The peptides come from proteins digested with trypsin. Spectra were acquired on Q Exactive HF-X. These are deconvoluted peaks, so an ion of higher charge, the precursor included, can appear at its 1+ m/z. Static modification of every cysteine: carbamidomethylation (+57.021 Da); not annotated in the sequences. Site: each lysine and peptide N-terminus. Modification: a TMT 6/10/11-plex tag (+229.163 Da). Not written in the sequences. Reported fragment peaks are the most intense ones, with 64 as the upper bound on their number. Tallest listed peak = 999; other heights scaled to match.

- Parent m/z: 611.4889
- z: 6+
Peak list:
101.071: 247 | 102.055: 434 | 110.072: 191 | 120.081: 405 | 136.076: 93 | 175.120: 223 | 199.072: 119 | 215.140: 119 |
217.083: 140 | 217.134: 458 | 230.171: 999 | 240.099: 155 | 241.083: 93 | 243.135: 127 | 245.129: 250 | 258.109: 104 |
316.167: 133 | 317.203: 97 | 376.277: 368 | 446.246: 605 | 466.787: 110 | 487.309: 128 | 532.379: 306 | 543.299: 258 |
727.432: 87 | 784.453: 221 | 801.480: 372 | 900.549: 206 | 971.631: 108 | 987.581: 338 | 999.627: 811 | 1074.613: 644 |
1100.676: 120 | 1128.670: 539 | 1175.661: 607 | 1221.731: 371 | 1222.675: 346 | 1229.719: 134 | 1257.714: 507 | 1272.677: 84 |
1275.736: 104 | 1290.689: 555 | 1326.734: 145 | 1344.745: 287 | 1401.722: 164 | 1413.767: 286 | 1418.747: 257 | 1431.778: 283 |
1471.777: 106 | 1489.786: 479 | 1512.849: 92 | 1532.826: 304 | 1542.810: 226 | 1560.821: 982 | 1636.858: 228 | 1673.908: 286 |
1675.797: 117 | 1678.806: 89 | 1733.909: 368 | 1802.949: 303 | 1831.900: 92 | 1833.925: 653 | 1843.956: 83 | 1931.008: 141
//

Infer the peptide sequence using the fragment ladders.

Charge 6+ and m/z 611.4889 put the neutral mass of the precursor at 3662.890 Da.

y series, read from the C-terminus, beginning at water plus a proton (19.018):
y1 376.277: +357.259 = K(+229.16)
y2 532.379: +156.102 = R
y(n) 801.480: +269.101 = a stretch of undetermined residues
y(n) 900.549: +99.069 = V
y(n) 987.581: +87.032 = S
y(n) 1074.613: +87.032 = S
y(n) 1175.661: +101.048 = T
y(n) 1290.689: +115.028 = D
y(n) 1418.747: +128.058 = Q
y(n) 1489.786: +71.039 = A
y(n) 1636.858: +147.072 = F
y(n) 1733.909: +97.051 = P
MH+ - last y ion: 1929.99 = a stretch of undetermined residues

b ladder from the N-terminus, baseline proton = 1.007:
b1 317.203: +316.196 = S with the terminal +229.16
b2 446.246: +129.043 = E
b3 543.299: +97.053 = P
b5 999.627: +456.328 = a gap, perhaps K(+229.16) + V
b6 1128.670: +129.043 = E
b7 1257.714: +129.044 = E
b8 1344.745: +87.031 = S
b9 1431.778: +87.033 = S
b10 1560.821: +129.043 = E
b11 1673.908: +113.087 = L/I
b12 1802.949: +129.041 = E
b13 1931.008: +128.059 = Q

That gives SEP<gap 456.328>EESSELEQPFAQDTSSV<gap 269.101>RK; these steps do not settle the rest. Each L may be isoleucine.

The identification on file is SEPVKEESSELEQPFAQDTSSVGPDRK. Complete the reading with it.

The gap of 456.328 is VK(tmt), calculated 456.326.
The gap of 269.101 is GPD, calculated 269.101.
Whole peptide: calculated 3662.888 Da, measured 3662.890.

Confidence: 0.99
Assignments:
  230.17 intact tag
  1560.82 b10
  999.63 b5
  1074.61 y8
  1175.66 y9
  446.25 b2
  1290.69 y10
  1128.67 b6
  1257.71 b7
  1489.79 y12
  217.13 internal PF-CO
  102.06 immonium E
  120.08 immonium F
  801.48 y5
  376.28 y1
  1733.91 y14
  987.58 y7
  532.38 y2
  1532.83 a10
  1802.95 b12
  1344.75 b8
  1413.77 b9-H2O
  1673.91 b11
  1431.78 b9
  543.30 b3
  1418.75 y11
  245.13 internal PF
  101.07 immonium Q
  1636.86 y13
  1542.81 b10-H2O
  784.45 y5-NH3
  900.55 y6
  1401.72 y11-NH3
  240.10 internal EQ-H2O
  1326.73 b8-H2O
  1931.01 b13
  217.08 internal ES
  1229.72 a7
  316.17 internal PFA
  487.31 internal KE
  243.14 internal EL
  1100.68 a6
  199.07 internal ES-H2O
  215.14 internal EL-CO
  971.63 a5
  1471.78 y12-H2O
  258.11 internal EQ
  317.20 b1
  727.43 y4-NH3
  1272.68 y10-H2O
  1843.96 y15-H2O